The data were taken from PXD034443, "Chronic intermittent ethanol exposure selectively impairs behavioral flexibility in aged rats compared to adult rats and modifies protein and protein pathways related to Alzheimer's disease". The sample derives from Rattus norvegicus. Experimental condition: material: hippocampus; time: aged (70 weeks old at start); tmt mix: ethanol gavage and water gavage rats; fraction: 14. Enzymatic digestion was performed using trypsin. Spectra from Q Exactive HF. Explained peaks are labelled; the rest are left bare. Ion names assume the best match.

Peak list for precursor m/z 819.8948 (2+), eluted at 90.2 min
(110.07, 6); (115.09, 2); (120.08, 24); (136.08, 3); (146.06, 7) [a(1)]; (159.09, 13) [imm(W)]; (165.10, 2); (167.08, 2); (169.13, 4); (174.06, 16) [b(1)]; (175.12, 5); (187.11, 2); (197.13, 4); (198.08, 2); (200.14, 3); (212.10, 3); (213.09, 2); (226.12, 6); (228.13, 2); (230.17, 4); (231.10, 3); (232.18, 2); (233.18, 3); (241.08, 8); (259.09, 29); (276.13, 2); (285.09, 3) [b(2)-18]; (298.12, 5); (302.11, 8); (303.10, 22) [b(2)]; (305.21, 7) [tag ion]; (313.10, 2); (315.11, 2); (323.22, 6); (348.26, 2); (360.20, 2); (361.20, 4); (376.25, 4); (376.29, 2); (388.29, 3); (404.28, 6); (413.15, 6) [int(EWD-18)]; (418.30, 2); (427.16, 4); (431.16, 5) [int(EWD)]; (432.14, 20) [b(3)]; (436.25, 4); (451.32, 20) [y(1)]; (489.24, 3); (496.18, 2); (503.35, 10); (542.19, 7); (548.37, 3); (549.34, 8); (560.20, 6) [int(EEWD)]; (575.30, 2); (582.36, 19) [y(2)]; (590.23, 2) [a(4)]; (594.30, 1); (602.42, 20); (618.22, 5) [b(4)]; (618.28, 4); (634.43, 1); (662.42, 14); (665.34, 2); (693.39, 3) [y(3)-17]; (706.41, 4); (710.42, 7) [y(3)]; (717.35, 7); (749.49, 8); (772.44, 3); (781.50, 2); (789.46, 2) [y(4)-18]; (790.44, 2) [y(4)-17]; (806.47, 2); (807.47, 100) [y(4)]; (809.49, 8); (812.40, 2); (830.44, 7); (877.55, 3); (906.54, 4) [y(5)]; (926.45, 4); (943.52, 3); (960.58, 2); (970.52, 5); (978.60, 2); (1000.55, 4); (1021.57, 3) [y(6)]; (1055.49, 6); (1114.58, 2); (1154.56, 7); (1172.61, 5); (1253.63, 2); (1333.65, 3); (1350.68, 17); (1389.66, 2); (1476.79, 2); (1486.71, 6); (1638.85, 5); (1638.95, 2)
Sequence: (ac)-MEEWDVPQMK(tmtpro)
Chance of being right: 0.99
Modified residues: acetylation on the N-terminus and a TMTpro tag on K10
Elemental formula: C66[13C]7H112N14[15N]2O22S2
Precursor mass error: -0.2 ppm
Intensity explained: 42%
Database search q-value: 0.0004
Organism: Rattus norvegicus
Observed mass: 1637.775 Da
Residues the ladder does not order: none
Probable second peptide in the scan: (tmtpro)-VVVFQTQPVVENFAFQGSR, 3+, precursor 819.45. Ions: y(1) 175.12, b(2) 503.35, y(5) 594.30, b(3) 602.42, y(6) 665.34, b(4) 749.49, y(7) 812.40, b(5) 877.55, y(8) 926.45, b(6) 978.60, y(9) 1055.49, y(10) 1154.56, y(11) 1253.63, y(12) 1350.68